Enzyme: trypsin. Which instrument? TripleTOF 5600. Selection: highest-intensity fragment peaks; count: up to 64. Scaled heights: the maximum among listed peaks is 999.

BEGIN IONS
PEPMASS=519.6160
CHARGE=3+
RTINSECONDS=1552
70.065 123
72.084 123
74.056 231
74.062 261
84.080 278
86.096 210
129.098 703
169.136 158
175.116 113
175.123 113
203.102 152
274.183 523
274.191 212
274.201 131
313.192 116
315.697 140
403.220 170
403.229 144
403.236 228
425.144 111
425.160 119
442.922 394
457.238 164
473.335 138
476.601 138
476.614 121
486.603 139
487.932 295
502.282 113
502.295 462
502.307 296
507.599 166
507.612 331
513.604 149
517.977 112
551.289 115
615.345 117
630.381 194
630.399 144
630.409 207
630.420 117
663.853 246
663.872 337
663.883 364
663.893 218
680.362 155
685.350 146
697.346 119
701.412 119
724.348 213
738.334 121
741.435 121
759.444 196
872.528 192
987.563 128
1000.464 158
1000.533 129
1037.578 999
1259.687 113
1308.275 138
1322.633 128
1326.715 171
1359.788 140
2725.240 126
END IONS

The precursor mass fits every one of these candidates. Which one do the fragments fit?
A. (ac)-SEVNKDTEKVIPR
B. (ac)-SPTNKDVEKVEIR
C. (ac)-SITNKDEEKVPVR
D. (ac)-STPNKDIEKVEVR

D, (ac)-STPNKDIEKVEVR. Matched b and y ions by option: 1 for A, 4 for B, 2 for C and 12 for D.

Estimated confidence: very strong, 99%
Peak labels: 70.07: immonium P; 84.08: immonium K-NH3; 86.10: immonium L/I; 175.12: y1; 203.10: a2; 274.19: y2; 315.70: y5^2+; 403.23: y3; 425.16: b4-NH3; 476.60: y12^3+; 502.30: y4; 513.60: p-H2O^3+; 615.35: y10^2+; 630.40: y5; 663.87: y11^2+; 697.35: PNKDIE internal; 741.44: y6-H2O; 759.44: y6; 872.53: y7; 987.56: y8; 1326.72: y11